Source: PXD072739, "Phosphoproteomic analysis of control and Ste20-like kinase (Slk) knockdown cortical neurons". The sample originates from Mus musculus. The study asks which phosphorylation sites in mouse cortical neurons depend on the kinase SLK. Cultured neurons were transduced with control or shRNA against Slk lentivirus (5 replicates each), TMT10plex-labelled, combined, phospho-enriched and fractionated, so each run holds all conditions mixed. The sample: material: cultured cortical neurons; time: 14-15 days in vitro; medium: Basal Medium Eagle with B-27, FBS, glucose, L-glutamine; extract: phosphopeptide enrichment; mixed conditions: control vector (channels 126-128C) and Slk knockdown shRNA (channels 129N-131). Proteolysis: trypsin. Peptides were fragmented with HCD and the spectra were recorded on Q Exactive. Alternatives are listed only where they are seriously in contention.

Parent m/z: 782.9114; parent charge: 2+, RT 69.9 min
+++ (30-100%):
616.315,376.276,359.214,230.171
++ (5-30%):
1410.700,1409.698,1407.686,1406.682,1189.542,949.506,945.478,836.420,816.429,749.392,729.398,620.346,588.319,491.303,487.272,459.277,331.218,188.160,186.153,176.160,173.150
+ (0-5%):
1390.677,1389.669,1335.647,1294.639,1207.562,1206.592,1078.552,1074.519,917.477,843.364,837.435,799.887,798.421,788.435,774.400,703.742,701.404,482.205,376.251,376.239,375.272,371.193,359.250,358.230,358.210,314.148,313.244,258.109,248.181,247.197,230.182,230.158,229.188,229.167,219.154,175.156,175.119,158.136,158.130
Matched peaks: 376.276 (y1), 491.303 (y2), 620.346 (y3), 749.392 (y4), 836.420 (y5), 949.506 (y6), 1078.552 (y7), 359.214 (b1), 487.272 (b2), 616.315 (b3), 729.398 (b4), 816.429 (b5), 945.478 (b6), 1074.519 (b7), 1189.542 (b8), 359.250 (y1-NH3), 798.421 (b5-H2O), 331.218 (a1), 459.277 (a2), 588.319 (a3), 701.404 (a4), 788.435 (a5), 917.477 (a6), 774.400 (parent-NH3^2+), 258.109 (internal-QE), 371.193 (internal-QEL), 230.171 (intact tag)
Candidate sequences:
1. (tmt)-EQELSEEDK(tmt) (0.99)
Molecular formula: C60[13C]8H111N13[15N]2O26
Calculated mass: 1563.8034 Da
Error: +3.1 ppm
Intensity explained: 74%
Bond coverage: 8 of 8
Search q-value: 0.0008
Source protein: 26S proteasome non-ATPase regulatory subunit 2 (Psmd2, Q8VDM4)
Species: Mus musculus
Precursor neutral mass: 1563.808 Da